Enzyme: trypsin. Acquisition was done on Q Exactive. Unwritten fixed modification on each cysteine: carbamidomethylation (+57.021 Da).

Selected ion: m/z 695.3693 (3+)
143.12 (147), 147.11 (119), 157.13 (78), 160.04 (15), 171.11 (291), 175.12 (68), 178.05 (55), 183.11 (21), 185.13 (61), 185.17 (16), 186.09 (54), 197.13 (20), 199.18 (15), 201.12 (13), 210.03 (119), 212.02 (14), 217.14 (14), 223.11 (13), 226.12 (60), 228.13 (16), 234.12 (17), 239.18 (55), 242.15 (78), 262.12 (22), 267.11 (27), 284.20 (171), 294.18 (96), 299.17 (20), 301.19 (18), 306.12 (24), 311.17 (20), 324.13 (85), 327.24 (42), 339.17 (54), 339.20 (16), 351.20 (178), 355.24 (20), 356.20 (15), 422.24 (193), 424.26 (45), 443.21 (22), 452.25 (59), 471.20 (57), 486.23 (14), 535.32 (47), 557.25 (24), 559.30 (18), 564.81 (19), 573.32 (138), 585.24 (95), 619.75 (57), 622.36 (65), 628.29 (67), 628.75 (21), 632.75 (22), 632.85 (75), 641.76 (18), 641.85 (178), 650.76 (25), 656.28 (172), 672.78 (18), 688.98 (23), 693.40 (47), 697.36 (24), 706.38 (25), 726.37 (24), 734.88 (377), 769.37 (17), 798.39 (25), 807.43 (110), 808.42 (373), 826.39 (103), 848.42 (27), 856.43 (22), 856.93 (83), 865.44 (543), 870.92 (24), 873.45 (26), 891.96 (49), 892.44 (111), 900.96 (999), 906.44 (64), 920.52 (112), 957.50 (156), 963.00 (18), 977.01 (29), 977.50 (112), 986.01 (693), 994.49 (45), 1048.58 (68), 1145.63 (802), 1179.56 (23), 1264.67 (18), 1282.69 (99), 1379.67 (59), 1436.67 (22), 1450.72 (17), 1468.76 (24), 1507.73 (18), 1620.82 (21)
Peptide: IGIANFGEHPQLNASIAGFK - firm, 99%
Theoretical neutral mass: 2083.0851 Da
Error: +0.5 ppm
Intensity explained: 82%
Backbone bonds with an ion: 18 of 19
Stretches of unproven order: G7-E8
Annotation:
  143.12 a2
  147.11 y1
  157.13 internal IA-CO
  171.11 b2
  183.11 internal SI-H2O
  185.13 internal IA
  186.09 internal AN
  201.12 internal SI
  226.12 internal PQ
  228.13 internal LN
  234.12 internal NF-CO
  242.15 internal QL
  262.12 internal NF
  267.11 internal EH
  284.20 b3
  294.18 y2
  299.17 internal IAN
  306.12 internal GEH-H2O
  324.13 internal GEH
  327.24 a4
  339.20 internal PQL
  351.20 y3
  355.24 b4
  356.20 internal QLN
  422.24 y4
  452.25 b5-NH3
  471.20 internal FGEH
  535.32 y5
  564.81 y11-NH3++
  573.32 y11++
  622.36 y6
  632.85 y12-H2O++
  641.85 y12++
  693.40 y7
  697.36 y13-H2O++
  726.37 y14-NH3++
  734.88 y14++
  807.43 y8
  808.42 y15++
  856.43 y16-H2O++
  856.93 y16-NH3++
  865.44 y16++
  891.96 y17-H2O++
  892.44 y17-NH3++
  900.96 y17++
  920.52 y9
  957.50 y18++
  977.01 y19-H2O++
  977.50 y19-NH3++
  986.01 y19++
  1048.58 y10
  1145.63 y11
  1264.67 y12-H2O
  1282.69 y12
  1468.76 y14